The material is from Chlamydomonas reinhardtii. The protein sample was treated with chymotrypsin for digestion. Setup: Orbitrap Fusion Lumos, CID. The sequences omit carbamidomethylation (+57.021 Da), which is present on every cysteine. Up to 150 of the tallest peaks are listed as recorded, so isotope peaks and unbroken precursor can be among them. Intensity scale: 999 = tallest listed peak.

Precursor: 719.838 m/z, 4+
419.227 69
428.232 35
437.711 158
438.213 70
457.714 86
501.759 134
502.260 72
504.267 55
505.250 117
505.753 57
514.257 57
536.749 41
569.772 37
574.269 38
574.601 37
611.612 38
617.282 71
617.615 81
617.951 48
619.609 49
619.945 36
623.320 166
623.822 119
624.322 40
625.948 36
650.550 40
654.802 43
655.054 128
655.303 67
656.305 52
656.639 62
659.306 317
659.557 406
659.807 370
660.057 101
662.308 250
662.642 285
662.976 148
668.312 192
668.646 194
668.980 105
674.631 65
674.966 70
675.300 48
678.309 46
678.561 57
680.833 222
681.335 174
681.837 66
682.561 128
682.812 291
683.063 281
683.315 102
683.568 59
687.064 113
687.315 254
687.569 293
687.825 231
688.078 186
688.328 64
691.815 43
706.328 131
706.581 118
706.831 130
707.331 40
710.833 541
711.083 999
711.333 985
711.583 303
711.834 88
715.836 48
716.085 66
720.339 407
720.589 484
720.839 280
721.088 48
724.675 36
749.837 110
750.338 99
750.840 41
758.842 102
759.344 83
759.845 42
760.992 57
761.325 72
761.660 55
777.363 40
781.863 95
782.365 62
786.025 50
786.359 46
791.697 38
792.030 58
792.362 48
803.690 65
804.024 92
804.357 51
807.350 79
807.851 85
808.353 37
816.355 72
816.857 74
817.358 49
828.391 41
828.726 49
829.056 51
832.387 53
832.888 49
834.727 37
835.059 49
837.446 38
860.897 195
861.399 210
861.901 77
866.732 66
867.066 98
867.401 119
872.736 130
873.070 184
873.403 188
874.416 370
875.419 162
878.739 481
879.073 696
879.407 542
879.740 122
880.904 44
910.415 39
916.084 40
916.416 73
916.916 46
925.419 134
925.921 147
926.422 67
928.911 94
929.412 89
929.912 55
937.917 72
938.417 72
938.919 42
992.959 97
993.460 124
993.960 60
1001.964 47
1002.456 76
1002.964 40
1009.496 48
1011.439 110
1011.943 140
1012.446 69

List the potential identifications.
ELPKKGSDGDEGTSDDKDKPASDKDEL - 0.99

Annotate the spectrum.
b8-H2O++ at 419.227; b8++ at 428.232; y8++ at 437.711; y8++ 13C at 438.213; y9++ at 501.759; y9++ 13C at 502.260; y4+ at 504.267; b10-H2O++ at 505.250; b10-H2O++ 13C at 505.753; b10++ at 514.257; b11-H2O++ at 569.772; y16+++ at 574.269; y16+++ 13C at 574.601; y17+++ at 617.282; y17+++ 13C at 617.615; y17+++ 13C2 at 617.951; y11++ at 623.320; y11++ 13C at 623.822; y11++ 13C2 at 624.322; y25++++ at 659.306; y25++++ 13C at 659.557; y25++++ 13C2 at 659.807; y25++++ 13C3 at 660.057; b19+++ at 668.312; b19+++ 13C at 668.646; b19+++ 13C2 at 668.980; y19+++ at 674.631; y19+++ 13C at 674.966; y19+++ 13C2 at 675.300; y12++ at 680.833; y12++ 13C at 681.335; y12++ 13C2 at 681.837; y6+ at 706.328; y6+ 13C at 707.331; b15-H2O++ at 749.837; b15-H2O++ 13C at 750.338; b15-H2O++ 13C2 at 750.840; b15++ at 758.842; b15++ 13C at 759.344; b15++ 13C2 at 759.845; y22+++ at 760.992; y22+++ 13C at 761.325; y22+++ 13C2 at 761.660; y7+ at 777.363; y14++ at 781.863; y14++ 13C at 782.365; b23+++ at 791.697; b23+++ 13C at 792.030; b23+++ 13C2 at 792.362; y23+++ at 803.690; y23+++ 13C at 804.024; y23+++ 13C2 at 804.357; b16-H2O++ at 807.350; b16-H2O++ 13C at 807.851; b16-H2O++ 13C2 at 808.353; b16++ at 816.355; b16++ 13C at 816.857; b16++ 13C2 at 817.358; y15++ at 832.387; y15++ 13C at 832.888; b8-H2O+ at 837.446; y16++ at 860.897; y16++ 13C at 861.399; y16++ 13C2 at 861.901; b25+++ at 872.736; b25+++ 13C at 873.070; b25+++ 13C2 at 873.403; y8+ at 874.416; y8+ 13C at 875.419; y25+++ at 878.739; y25+++ 13C at 879.073; y25+++ 13C2 at 879.407; y25+++ 13C3 at 879.740; y17++ at 925.419; y17++ 13C at 925.921; y17++ 13C2 at 926.422; b18-H2O++ at 928.911; b18-H2O++ 13C at 929.412; b18-H2O++ 13C2 at 929.912; b18++ at 937.917; b18++ 13C at 938.417; b18++ 13C2 at 938.919; b19-H2O++ at 992.959; b19-H2O++ 13C at 993.460; b19-H2O++ 13C2 at 993.960; b19++ at 1001.964; b19++ 13C at 1002.456; b19++ 13C2 at 1002.964; b10-H2O+ at 1009.496; y19++ at 1011.439; y19++ 13C at 1011.943; y19++ 13C2 at 1012.446